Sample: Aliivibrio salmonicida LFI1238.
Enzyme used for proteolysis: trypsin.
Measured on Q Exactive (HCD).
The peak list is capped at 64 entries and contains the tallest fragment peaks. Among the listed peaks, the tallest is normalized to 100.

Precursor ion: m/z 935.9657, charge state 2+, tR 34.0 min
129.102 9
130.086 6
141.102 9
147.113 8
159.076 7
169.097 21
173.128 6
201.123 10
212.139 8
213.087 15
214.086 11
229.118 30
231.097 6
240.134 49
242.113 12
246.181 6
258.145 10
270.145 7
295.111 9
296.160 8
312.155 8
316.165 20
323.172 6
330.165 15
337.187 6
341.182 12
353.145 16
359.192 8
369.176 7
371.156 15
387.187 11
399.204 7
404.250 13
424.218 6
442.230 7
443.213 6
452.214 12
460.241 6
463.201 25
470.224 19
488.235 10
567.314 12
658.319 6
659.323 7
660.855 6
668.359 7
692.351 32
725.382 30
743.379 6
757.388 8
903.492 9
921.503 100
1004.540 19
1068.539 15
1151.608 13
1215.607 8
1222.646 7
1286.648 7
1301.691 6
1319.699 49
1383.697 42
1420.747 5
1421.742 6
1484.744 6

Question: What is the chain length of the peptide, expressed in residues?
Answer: 18 residues.

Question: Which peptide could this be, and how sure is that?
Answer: GTVETPAFM[+15.9949]PVGTYGTVK
Chance of being right: 0.99

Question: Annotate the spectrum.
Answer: {"y1-H2O+": 129.102, "y1-NH3+": 130.086, "PA-CO internal": 141.102, "y1+": 147.113, "b2+": 159.076, "PA internal": 169.097, "TV-CO internal": 173.128, "TV internal": 201.123, "ET-H2O internal": 213.087, "VE internal": 229.118, "ET internal": 231.097, "b3-H2O+": 240.134, "y2+": 246.181, "b3+": 258.145, "TPA internal": 270.145, "FM[+15.9949] internal": 295.111, "TVE-H2O internal": 312.155, "PAF internal": 316.165, "TVE internal": 330.165, "a4+": 359.192, "b4-H2O+": 369.176, "b4+": 387.187, "y4+": 404.250, "a5+": 460.241, "PAFM[+15.9949] internal": 463.201, "b5-H2O+": 470.224, "b5+": 488.235, "y5+": 567.314, "PAFM[+15.9949]PV internal": 659.323, "y6+": 668.359, "y13++": 692.351, "y7+": 725.382, "y9-H2O+": 903.492, "y9+": 921.503, "y10-CH4SO+": 1004.540, "y10+": 1068.539, "y11-CH4SO+": 1151.608, "y11+": 1215.607, "y12-CH4SO+": 1222.646, "y12+": 1286.648, "y13-CH4SO+": 1319.699, "y13+": 1383.697, "y14-CH4SO+": 1420.747, "y14-CH4SO+ M+1": 1421.742, "y14+": 1484.744}